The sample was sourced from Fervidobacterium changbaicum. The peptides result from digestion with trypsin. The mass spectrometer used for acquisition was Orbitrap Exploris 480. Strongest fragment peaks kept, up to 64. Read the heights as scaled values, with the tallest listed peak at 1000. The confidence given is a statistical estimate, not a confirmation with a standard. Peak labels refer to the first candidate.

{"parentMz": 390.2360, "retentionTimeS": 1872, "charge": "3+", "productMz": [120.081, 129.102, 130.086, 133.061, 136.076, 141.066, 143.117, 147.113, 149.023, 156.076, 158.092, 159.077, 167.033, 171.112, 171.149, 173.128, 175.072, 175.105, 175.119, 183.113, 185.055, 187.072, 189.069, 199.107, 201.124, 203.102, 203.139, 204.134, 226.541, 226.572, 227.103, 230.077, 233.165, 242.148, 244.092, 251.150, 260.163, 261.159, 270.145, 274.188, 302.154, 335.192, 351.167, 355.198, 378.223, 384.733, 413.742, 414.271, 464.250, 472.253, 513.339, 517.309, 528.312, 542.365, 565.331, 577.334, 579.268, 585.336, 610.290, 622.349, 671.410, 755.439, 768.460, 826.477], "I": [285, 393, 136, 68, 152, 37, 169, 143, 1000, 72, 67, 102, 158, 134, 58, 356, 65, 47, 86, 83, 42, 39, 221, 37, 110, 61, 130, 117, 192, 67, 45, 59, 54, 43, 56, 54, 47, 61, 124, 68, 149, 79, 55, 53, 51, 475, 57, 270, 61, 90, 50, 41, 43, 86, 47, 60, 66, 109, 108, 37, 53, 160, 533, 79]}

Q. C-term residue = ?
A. K, lysine.

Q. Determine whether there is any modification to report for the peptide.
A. No, none.

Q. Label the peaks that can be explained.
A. 147.113: y(1) | 204.134: y(2) | 414.271: y(4) | 542.365: y(5) | 671.410: y(6) | 768.460: y(7) | 384.733: y(7)++ | 528.312: y(10)++ | 201.124: b(2) | 378.223: b(7)++ | 129.102: y(1)-H2O | 130.086: y(1)-NH3 | 183.113: b(2)-H2O | 270.145: b(3)-H2O | 173.128: a(2) | 260.163: a(3) | 355.198: internal PEK | 565.331: internal PEKPL

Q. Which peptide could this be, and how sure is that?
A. LSSIPEKPLGK, probability 99%